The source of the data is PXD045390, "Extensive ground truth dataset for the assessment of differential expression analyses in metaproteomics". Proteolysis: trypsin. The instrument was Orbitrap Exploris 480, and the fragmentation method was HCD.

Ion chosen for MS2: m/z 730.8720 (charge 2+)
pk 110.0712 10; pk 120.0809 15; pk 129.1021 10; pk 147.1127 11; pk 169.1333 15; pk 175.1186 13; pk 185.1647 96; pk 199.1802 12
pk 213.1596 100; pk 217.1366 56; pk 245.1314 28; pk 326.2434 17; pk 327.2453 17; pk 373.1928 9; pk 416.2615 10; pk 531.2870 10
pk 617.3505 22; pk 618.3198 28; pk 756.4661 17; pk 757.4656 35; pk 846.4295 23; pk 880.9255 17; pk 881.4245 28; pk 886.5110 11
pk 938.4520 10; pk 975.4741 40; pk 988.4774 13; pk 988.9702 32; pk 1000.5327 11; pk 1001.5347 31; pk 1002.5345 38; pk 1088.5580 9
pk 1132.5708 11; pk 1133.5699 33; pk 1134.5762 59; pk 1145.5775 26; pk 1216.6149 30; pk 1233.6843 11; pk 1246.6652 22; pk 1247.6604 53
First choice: MLAGLEDISGGEIR
Est. probability: 0.99
Next best: none close
PTMs: none
Monoisotopic mass: 1459.7341 Da
Mass error: -3.2 ppm
Share of listed intensity explained: 26%
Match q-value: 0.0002
Residues whose order the peaks leave open: M1-L2, D7-I8, G10-I13
Peaks accounted for: 175.1186 is y1 | 217.1366 is a2 | 245.1314 is b2 | 373.1928 is b4 | 531.2870 is y5 | 618.3198 is y6 | 846.4295 is y8 | 975.4741 is y9 | 1088.5580 is y10 | 1145.5775 is y11 | 1216.6149 is y12